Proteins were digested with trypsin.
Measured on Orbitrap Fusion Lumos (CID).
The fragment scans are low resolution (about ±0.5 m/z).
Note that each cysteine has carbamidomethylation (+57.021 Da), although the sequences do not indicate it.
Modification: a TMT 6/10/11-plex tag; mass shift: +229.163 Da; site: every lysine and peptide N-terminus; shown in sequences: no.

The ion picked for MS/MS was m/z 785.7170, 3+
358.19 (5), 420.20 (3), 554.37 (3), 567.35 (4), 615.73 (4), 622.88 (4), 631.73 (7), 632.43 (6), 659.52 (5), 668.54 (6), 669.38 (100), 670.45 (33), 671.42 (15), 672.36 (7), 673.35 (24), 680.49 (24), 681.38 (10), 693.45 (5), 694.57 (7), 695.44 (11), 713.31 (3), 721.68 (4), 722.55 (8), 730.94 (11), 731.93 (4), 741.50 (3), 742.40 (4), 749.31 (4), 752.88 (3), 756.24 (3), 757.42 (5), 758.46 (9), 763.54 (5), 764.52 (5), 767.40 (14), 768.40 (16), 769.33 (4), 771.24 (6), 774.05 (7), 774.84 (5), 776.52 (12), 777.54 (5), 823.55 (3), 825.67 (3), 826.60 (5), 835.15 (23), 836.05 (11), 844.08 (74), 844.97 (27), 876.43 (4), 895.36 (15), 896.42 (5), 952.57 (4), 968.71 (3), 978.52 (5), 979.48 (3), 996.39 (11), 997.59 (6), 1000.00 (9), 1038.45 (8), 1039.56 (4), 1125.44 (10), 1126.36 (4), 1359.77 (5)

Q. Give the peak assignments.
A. b1 at 358.19; y3 at 420.20; y4 at 567.35; b9^2 at 615.73; y10^2 at 631.73; b10^2 at 659.52; b4 at 669.38; b4+i at 670.45; y11^2 at 680.49; y5 at 695.44; y12^2 at 730.94; b5-NH3 at 749.31; y14-H2O^2 or y14-NH3^2 at 835.15; y14^2 at 844.08; b6 at 895.36; b6+i at 896.42; b7-H2O at 978.52; b7 at 996.39; b7+i at 997.59; y8 at 1038.45; y8+i at 1039.56; y9 at 1125.44; y9+i at 1126.36; y11 at 1359.77

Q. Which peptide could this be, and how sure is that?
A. QPVDPETPHSSQQQFMNR, probability 0.99

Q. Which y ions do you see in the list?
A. y3, y4, y5, y8, y9, y10, y11, y12 and y14.

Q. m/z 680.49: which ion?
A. Identity of m/z 680.49: y11^2 - the last 11 residues (PHSSQQQFMNR), charge 2+.

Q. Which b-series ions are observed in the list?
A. b1, b4, b6, b7, b9 and b10.